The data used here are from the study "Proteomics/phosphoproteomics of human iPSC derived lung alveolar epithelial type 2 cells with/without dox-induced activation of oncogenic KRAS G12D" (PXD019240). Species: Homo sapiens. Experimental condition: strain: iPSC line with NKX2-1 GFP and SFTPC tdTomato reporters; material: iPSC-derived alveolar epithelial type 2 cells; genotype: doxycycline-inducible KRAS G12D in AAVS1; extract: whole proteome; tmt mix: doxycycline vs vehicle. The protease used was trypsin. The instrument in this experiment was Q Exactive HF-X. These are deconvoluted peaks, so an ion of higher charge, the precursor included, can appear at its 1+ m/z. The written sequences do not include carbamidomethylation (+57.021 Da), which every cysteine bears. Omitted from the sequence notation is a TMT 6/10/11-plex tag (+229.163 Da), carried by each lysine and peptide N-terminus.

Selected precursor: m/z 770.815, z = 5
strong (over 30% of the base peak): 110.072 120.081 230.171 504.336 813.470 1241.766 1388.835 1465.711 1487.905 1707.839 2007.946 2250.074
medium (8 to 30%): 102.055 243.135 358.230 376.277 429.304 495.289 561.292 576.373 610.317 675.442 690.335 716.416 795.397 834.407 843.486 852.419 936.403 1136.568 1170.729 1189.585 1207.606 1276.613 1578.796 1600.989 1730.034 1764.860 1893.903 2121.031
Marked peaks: 376.28 y1, 504.34 y2, 716.42 y4, 813.47 y5, 1170.73 y6, 1241.77 y7, 1388.84 y8, 1487.91 y9, 1600.99 y10, 1730.03 y11, 561.29 b3, 690.34 b4, 936.40 b6, 1465.71 b9, 1578.80 b10, 1707.84 b11, 1764.86 b12, 1893.90 b13, 2007.95 b14, 2121.03 b15, 2250.07 b16, 243.14 int LE, 429.30 int AK, 576.37 int FAK, 675.44 int VFAK, 102.06 immonium E, 120.08 immonium F, 230.17 intact tag
Candidate peptides:
#1 AMEEMN(deam)GKDLEGENIEIVFAKPPDQK [secure]
Molecular formula: C158[13C]16H281N35[15N]4O53S2
Share of listed intensity explained: 81%
Backbone bonds with an ion: 19 of 25
Source protein: Heterogeneous nuclear ribonucleoprotein Q (SYNCRIP, O60506)
Position in protein: 387-412
Measured neutral mass: 3849.039 Da
Residues whose order the peaks leave open: A1-E3, M5-N6, G7-D9, P23-D24